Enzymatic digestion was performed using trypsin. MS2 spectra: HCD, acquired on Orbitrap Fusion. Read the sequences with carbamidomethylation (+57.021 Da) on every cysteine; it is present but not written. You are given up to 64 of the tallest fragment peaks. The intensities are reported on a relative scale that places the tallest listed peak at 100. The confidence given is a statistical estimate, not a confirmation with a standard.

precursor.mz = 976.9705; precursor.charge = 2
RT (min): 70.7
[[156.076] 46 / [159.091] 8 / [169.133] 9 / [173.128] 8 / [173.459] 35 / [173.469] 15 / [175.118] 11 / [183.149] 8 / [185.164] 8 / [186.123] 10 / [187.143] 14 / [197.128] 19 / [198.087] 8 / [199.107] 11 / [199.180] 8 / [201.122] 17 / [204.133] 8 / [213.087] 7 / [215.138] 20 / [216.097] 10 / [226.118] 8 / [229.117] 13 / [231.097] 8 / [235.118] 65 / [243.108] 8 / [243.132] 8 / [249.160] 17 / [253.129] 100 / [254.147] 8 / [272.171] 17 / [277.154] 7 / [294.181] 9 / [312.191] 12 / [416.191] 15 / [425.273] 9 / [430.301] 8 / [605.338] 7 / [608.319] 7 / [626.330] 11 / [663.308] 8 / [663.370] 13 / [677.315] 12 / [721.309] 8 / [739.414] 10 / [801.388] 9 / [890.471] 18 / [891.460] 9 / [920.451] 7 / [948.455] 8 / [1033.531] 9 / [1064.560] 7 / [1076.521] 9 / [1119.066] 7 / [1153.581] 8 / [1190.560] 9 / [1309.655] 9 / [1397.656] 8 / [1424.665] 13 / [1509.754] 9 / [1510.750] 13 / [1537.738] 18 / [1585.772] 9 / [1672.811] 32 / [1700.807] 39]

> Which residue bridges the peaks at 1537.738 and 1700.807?
That is a gap of 163.069, so it matches tyrosine (Y) (residue mass 163.063).

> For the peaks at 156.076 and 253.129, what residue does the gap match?
Difference 97.053, in line with proline (P) (residue mass 97.053).

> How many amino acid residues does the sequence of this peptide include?
Residue count: 16.

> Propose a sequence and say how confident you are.
DRDIAMVFQNYALYPH (firm)

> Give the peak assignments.
y1+ 156.076, y2-H2O+ 235.118, y2+ 253.129, y3+ 416.191, b11++ 677.315, b7+ 801.388, b8+ 948.455, b9+ 1076.521, b10+ 1190.560, b12+ 1424.665, a13+ 1509.754, a13+ isotope 1510.750, b13+ 1537.738, a14+ 1672.811, b14+ 1700.807

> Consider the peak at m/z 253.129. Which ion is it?
The peak at m/z 253.129 comes from y2+, that is, the last 2 residues (PH), charge 1+.

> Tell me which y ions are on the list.
y1, y2 and y3.